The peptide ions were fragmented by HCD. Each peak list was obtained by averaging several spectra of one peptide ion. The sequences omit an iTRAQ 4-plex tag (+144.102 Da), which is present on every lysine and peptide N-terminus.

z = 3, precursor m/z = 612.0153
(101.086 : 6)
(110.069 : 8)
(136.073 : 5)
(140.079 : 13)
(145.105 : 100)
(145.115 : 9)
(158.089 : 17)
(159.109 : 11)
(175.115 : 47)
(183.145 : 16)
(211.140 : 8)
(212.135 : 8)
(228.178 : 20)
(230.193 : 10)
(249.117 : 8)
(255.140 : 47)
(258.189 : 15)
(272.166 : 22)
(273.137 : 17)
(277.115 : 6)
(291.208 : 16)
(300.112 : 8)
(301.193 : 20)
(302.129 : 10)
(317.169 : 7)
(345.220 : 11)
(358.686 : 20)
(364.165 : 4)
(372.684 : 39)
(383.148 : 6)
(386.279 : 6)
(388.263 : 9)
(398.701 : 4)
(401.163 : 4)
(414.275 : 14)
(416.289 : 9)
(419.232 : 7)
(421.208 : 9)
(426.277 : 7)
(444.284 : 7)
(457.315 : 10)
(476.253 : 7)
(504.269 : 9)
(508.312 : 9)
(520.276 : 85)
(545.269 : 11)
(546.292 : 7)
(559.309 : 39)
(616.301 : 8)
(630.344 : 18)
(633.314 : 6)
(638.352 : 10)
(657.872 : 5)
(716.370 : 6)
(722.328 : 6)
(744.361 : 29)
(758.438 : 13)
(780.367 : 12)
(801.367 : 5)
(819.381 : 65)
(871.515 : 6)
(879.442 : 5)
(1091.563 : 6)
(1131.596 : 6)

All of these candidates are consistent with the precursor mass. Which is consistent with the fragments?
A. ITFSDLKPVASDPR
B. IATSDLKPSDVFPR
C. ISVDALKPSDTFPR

(C)

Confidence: 99%
Peak labels: {"175.115": "y1", "272.166": "y2", "419.232": "y3", "520.276": "y4", "722.328": "y6", "819.381": "y7", "1091.563": "y8", "546.292": "y8^2", "638.352": "y10^2", "258.189": "b1", "345.220": "b2", "444.284": "b3", "559.309": "b4", "630.344": "b5", "508.312": "b7^2", "657.872": "b10^2", "158.089": "y1-NH3", "255.140": "y2-NH3", "801.367": "y7-H2O", "426.277": "b3-H2O", "230.193": "a1", "416.289": "a3", "249.117": "internal TF", "300.112": "internal PSD", "302.129": "internal SVD", "386.279": "internal LK", "401.163": "internal PSDT", "457.315": "internal ALK", "145.105": "cleaved tag"}